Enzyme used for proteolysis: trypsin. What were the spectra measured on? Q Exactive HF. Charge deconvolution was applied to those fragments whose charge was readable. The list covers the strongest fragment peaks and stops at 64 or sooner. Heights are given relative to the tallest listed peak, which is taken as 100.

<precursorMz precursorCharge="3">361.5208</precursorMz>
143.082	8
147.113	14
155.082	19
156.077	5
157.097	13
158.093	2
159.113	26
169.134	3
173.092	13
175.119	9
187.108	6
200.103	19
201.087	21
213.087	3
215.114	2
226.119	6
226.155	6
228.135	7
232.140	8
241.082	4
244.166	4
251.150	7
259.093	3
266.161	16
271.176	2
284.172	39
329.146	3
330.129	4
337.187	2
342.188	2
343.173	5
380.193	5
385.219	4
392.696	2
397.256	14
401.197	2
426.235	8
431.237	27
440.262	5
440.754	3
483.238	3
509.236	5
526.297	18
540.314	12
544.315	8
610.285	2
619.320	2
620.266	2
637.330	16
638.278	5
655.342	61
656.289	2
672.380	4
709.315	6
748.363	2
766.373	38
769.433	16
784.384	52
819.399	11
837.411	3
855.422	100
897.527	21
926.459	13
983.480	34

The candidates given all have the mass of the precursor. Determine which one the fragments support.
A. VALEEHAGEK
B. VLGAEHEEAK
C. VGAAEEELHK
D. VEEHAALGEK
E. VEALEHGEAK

Option C, VGAAEEELHK.

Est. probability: 0.99
What each peak is:
  143.082 internal-AA
  147.113 y1
  157.097 b2
  173.092 internal-AE-CO
  200.103 internal-GAA
  201.087 internal-AE
  228.135 b3
  241.082 internal-EE-H2O
  251.150 internal-LH
  259.093 internal-EE
  266.161 y2-H2O
  284.172 y2
  329.146 internal-GAAE
  330.129 internal-AEE
  380.193 internal-ELH
  392.696 y6^2+
  397.256 y3
  483.238 y9-H2O^2+
  509.236 internal-EELH
  526.297 y4
  637.330 y5-H2O
  655.342 y5
  766.373 y6-H2O
  784.384 y6
  837.411 y7-H2O
  855.422 y7
  926.459 y8
  983.480 y9